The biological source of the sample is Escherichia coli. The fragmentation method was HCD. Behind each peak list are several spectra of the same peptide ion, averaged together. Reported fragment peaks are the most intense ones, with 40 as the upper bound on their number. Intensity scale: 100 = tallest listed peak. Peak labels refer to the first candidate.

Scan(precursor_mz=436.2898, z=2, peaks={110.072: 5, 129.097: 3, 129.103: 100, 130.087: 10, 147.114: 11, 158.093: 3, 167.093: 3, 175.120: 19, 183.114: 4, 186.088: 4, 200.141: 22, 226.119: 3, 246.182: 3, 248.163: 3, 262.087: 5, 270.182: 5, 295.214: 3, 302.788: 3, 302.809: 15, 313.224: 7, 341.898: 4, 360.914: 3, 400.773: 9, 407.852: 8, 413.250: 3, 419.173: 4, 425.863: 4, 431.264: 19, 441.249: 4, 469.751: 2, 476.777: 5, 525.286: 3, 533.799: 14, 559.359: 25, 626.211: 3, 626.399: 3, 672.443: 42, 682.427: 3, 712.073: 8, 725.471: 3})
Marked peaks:
147.114,y1 +K
246.182,y2 +V
431.264,y4 +GQ
559.359,y5 +K
672.443,y6 +I
400.773,y7^2 +K
200.141,b2 +AK
313.224,b3 +I
626.399,b6 +KGQ
725.471,b7 +V
129.103,y1-H2O
130.087,y1-NH3
413.250,y4-H2O
183.114,b2-NH3
295.214,b3-H2O
158.093,internal GQ-CO
186.088,internal GQ
Candidates, best first:
1. AKIKGQVK - almost certain
Modifications: none
Theoretical neutral mass: 870.5651 Da
Bonds covered: 6 of 7
Source protein: Cold shock-like protein CspC (cspC, P0A9Y6)
Residues: 2-9
Order not fixed by the main ion series: G5-Q6